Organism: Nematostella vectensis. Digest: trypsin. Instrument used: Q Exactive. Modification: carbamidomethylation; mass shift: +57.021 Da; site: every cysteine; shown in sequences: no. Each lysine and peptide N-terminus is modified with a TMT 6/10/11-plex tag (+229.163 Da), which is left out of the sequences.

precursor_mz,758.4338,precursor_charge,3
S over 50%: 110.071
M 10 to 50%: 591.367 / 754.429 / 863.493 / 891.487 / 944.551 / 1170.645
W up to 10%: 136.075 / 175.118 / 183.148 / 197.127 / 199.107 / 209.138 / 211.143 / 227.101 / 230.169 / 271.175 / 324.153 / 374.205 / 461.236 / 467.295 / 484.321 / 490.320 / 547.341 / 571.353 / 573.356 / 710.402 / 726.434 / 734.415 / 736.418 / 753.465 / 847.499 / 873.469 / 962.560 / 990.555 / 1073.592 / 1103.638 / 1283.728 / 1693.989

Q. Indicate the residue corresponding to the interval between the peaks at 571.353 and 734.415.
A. The spacing comes out at 163.062. That corresponds to tyrosine (Y), residue mass 163.063.

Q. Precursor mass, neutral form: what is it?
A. Evaluating 3 × (m/z − 1.00728) gives 2272.280 Da.

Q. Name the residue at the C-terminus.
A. R = arginine.

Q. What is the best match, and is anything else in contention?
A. FLTYHVLPEPLYSPVLR (near certain)

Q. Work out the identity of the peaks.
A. 175.12 (y(1)); 484.32 (y(4)); 571.35 (y(5)); 734.42 (y(6)); 847.50 (y(7)); 944.55 (y(8)); 1073.59 (y(9)); 1170.65 (y(10)); 1283.73 (y(11)); 490.32 (b(2)); 591.37 (b(3)); 754.43 (b(4)); 891.49 (b(5)); 990.56 (b(6)); 1103.64 (b(7)); 271.18 (y(2)-17); 467.30 (y(4)-17); 573.36 (b(3)-18); 736.42 (b(4)-18); 873.47 (b(5)-18); 726.43 (a(4)); 863.49 (a(5)); 962.56 (a(6)); 183.15 (int(LP-28)); 197.13 (int(PV)); 199.11 (int(PE-28)); 211.14 (int(LP)); 227.10 (int(PE)); 324.15 (int(PEP)); 374.21 (int(PLY)); 461.24 (int(PLYS)); 110.07 (imm(H)); 136.08 (imm(Y)); 230.17 (tag ion)

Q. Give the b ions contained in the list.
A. b2, b3, b4, b5, b6 and b7.

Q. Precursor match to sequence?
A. The expected m/z is 758.4347, making the error -1.2 ppm.

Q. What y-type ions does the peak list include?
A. y1, y4, y5, y6, y7, y8, y9, y10 and y11.